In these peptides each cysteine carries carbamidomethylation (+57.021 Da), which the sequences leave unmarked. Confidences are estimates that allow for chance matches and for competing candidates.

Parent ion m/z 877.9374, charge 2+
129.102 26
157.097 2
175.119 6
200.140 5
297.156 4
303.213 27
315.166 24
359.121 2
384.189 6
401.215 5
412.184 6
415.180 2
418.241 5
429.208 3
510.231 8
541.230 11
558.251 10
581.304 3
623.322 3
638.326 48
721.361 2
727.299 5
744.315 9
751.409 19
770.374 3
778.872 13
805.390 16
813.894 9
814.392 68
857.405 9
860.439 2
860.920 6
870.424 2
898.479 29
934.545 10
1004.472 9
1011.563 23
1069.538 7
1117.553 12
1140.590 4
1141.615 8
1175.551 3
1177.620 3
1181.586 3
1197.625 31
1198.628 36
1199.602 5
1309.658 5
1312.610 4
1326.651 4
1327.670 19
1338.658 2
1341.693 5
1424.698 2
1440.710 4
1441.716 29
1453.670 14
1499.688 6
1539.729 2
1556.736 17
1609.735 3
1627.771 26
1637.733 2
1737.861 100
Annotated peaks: 303.21 y2 +RK; 418.24 y3 +D; 581.30 y4 +Y; 638.33 y5 +G; 751.41 y6 +I; 898.48 y7 +F; 1011.56 y8 +L; 1197.63 y10 +GE; 1440.71 y12 +NE; 813.89 y14 2+ +AD; 200.14 b2 +KA; 315.17 b3 +D; 429.21 b4 +N; 558.25 b5 +E; 744.32 b7 +GE; 857.41 b8 +L; 1004.47 b9 +F; 1117.55 b10 +I; 129.10 y1-H2O; 401.22 y3-NH3; 1609.74 y14-NH3; 297.16 b3-H2O; 412.18 b4-NH3; 541.23 b5-NH3; 359.12 int. DNE; 1198.63 y10 isotope
Ranked matches:
1) KADNEGELFIGYDRK (prob. 99%)
Modified residues: none | Molecular formula: C77H119N21O26 | Calculated mass: 1753.8635 Da | Precursor error: -1.9 ppm | Explained intensity: 47% | Protein: Catalase-peroxidase (katG, A0A8S8ZXI8) | Location: 634-648 | Organism: Sordaria macrospora | Measured neutral mass: 1753.860 Da

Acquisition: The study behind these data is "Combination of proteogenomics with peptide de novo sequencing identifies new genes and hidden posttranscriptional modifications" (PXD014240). Organism(s): Sordaria macrospora. Sample details: strain: R19027 (wild type); genotype: wild type; genome: PRJNA391581; material: mycelium; time: 7 days; medium: BMM liquid medium; method: trypsin digestion, pH 8. Digestion: trypsin.